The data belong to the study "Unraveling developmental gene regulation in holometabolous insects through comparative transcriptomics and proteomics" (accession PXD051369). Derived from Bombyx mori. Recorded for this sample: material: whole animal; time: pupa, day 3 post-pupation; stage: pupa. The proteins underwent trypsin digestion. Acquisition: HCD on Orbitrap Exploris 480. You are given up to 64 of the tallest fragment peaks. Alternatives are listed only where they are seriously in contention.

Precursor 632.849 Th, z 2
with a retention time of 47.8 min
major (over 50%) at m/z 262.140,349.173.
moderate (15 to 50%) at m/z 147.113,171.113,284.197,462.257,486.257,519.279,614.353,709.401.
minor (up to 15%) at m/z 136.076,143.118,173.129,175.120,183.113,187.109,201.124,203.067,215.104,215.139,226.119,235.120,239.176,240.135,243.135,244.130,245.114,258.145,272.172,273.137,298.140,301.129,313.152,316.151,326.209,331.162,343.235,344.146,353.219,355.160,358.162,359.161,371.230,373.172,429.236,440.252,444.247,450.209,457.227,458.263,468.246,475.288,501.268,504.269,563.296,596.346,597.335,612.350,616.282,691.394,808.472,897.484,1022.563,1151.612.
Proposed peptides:
  LEDVVPHSQIK [99%]
PTMs: none
Chemical formula: C56H93N15O18
Explained intensity: 20%
Bond coverage: 8 of 10
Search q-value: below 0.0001
From protein: Transmembrane protein 214 (A0A8R1WLS5)
Protein positions: 36-46
Protein's organism: Bombyx mori
Measured neutral mass: 1263.683 Da
Order taken from the database: S8-I10
Ions assigned: y1 at 147.113 | a2 at 215.139 | b2 at 243.135 | b3 at 358.162 | y3-NH3 at 371.230 | a4 at 429.236 | b4 at 457.227 | y4-NH3 at 458.263 | y4 at 475.288 | y5 at 612.350 | y6-H2O at 691.394 | y6 at 709.401 | y7 at 808.472 | y9 at 1022.563 | y10 at 1151.612